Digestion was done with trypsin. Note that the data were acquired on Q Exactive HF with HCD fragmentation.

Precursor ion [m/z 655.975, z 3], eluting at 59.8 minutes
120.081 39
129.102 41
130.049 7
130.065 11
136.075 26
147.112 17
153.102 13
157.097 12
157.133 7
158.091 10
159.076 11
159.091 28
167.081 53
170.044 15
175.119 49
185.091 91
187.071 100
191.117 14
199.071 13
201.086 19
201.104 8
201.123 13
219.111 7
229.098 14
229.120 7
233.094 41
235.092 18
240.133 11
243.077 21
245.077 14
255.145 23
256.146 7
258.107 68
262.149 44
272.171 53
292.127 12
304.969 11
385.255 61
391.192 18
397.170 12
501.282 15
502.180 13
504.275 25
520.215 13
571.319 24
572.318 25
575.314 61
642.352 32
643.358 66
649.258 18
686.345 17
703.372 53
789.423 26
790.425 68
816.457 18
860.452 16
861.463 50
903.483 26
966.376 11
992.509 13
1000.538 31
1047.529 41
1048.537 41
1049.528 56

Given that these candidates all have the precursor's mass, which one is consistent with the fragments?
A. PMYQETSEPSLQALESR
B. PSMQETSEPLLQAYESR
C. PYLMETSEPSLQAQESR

A, sequence PMYQETSEPSLQALESR. Matched b and y ions by option: 13 for A, 4 for B and 3 for C.

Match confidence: 99%
Annotation: 136.075 -> Imm-Y; 158.091 -> y1-17; 175.119 -> y1; 201.104 -> a2; 229.098 -> b2; 262.149 -> y2; 391.192 -> y3; 504.275 -> y4; 520.215 -> b4; 575.314 -> y5; 649.258 -> b5; 686.345 -> y6-17; 703.372 -> y6; 816.457 -> y7; 903.483 -> y8; 966.376 -> b8; 1000.538 -> y9